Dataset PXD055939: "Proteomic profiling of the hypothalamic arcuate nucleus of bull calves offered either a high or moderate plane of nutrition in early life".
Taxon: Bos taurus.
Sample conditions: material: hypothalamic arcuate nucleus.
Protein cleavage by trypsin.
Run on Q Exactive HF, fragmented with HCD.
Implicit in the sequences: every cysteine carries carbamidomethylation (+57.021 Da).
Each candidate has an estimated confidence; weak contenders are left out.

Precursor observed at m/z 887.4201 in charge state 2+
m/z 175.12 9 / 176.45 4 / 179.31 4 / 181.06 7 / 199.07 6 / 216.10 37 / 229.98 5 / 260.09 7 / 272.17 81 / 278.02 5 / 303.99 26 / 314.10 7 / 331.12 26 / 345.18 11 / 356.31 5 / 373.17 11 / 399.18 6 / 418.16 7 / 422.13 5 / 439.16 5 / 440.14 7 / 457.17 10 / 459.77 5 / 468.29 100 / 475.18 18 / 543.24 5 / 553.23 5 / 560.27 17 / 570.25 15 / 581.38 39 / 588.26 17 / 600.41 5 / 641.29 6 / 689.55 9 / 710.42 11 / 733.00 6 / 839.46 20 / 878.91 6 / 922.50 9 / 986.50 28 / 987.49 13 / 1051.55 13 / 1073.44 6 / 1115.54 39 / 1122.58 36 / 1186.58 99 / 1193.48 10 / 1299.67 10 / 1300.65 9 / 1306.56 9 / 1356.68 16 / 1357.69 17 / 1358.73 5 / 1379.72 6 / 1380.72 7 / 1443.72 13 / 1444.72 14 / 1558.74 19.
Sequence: SQDSGIAEM(+15.99)EELPVPR
Chance of being right: 0.99
Modifications: oxidation on M9
Precursor mass error: +0.3 ppm
Intensity explained: 82%
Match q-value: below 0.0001
Source protein: Phytanoyl-CoA hydroxylase interacting protein-like (PHYHIPL, Q32L96)
Protein positions: 39-54
Organism: Bos taurus
Precursor neutral mass: 1772.826 Da
Marked peaks: [(175.12, "y1"), (199.07, "b2-NH3"), (216.10, "b2"), (260.09, "internal DSG"), (272.17, "y2"), (314.10, "b3-NH3"), (331.12, "b3"), (373.17, "internal DSGI"), (418.16, "b4"), (457.17, "b5-H2O"), (468.29, "y4"), (475.18, "b5"), (560.27, "a6"), (570.25, "b6-H2O"), (581.38, "y5"), (588.26, "b6"), (641.29, "b7-H2O"), (710.42, "y6"), (839.46, "y7"), (878.91, "p-NH3 2+"), (922.50, "y8-CH4SO"), (986.50, "y8"), (1051.55, "y9-CH4SO"), (1115.54, "y9"), (1122.58, "y10-CH4SO"), (1186.58, "y10"), (1299.67, "y11"), (1306.56, "b12"), (1356.68, "y12"), (1357.69, "y12 isotope"), (1379.72, "y13-CH4SO"), (1380.72, "y13-CH4SO isotope"), (1443.72, "y13"), (1444.72, "y13 isotope"), (1558.74, "y14")]